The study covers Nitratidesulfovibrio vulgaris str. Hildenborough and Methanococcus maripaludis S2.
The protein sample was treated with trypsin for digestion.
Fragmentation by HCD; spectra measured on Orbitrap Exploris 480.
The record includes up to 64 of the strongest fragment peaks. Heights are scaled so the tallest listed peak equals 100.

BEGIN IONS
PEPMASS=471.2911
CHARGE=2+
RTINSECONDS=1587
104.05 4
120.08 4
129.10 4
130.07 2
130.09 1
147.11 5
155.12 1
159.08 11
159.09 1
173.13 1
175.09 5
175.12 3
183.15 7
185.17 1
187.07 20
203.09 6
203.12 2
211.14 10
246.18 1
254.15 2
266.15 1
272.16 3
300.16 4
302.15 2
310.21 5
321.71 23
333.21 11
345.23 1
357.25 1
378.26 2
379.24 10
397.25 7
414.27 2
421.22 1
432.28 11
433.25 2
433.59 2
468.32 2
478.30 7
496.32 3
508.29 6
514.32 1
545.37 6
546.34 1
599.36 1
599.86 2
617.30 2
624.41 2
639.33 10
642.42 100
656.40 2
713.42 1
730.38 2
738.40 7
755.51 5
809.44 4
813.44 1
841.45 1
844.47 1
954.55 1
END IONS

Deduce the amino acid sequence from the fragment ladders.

The precursor has m/z 471.2911 and charge 2+, which gives a neutral mass of 940.568 Da.

Take water plus a proton (19.018) as the start and read the y series from the C-terminus:
y1 147.11: +128.09 = K
y2 246.18: +99.07 = V
y3 333.21: +87.03 = S
y4 432.28: +99.07 = V
y5 545.37: +113.09 = L/I
y6 642.42: +97.05 = P
y7 755.51: +113.09 = L/I
Remainder from the last y ion to MH+: 186.06 = perhaps W, or A + D, or E + G (order unknown)

b series | from N-terminus | start H+ (1.007):
b? 187.07: +186.06 = perhaps W, or A + D, or E + G (order unknown)
b? 300.16: +113.09 = L/I

From these steps alone: [gap 186.06]LPLVSVK. L = Leu or Ile.

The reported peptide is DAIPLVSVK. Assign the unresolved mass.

Gap 186.06 -> DA (186.064)
Whole peptide: calculated 940.559 Da, measured 940.568.

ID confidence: 0.99
Peak labels:
- 129.10: y1-H2O
- 130.09: y1-NH3
- 147.11: y1
- 159.08: a2
- 183.15: internal IP-CO
- 187.07: b2
- 211.14: internal IP
- 246.18: y2
- 272.16: a3
- 300.16: b3
- 310.21: internal PLV
- 321.71: y6 2+
- 333.21: y3
- 378.26: y7 2+
- 397.25: internal PLVS
- 414.27: y4-H2O
- 432.28: y4
- 496.32: internal PLVSV
- 545.37: y5
- 624.41: y6-H2O
- 642.42: y6
- 755.51: y7